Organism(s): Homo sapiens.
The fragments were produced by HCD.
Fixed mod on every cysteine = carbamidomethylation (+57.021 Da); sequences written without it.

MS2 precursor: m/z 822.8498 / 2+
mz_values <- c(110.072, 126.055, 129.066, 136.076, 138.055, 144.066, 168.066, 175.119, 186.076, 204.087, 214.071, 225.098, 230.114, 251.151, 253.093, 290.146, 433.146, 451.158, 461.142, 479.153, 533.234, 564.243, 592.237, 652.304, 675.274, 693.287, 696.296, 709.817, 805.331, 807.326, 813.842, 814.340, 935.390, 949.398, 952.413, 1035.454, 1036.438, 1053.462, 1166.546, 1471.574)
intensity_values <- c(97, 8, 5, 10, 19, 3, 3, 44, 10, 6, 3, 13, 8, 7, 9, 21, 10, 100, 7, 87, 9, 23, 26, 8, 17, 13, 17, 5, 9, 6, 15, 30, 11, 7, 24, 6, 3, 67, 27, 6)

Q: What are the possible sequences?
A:
1) [-17.0265]-QDDHLTQQYNEDR	0.99

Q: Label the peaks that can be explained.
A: 110.072 immonium H | 136.076 immonium Y | 175.119 y1 | 225.098 internal DH-CO | 230.114 internal TQ | 251.151 internal HL | 253.093 internal DH | 290.146 y2 | 451.158 a4 | 461.142 b4-H2O | 479.153 b4 | 533.234 y4 | 564.243 a5 | 592.237 b5 | 652.304 y10++ | 675.274 b6-H2O | 693.287 b6 | 696.296 y5 | 709.817 y11++ | 807.326 y6-NH3 | 813.842 p-H2O++ | 814.340 p-NH3++ | 935.390 y7-NH3 | 949.398 b8 | 952.413 y7 | 1035.454 y8-H2O | 1036.438 y8-NH3 | 1053.462 y8 | 1166.546 y9

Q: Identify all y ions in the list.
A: y1, y2, y4, y5, y7, y8, y9, y10 and y11.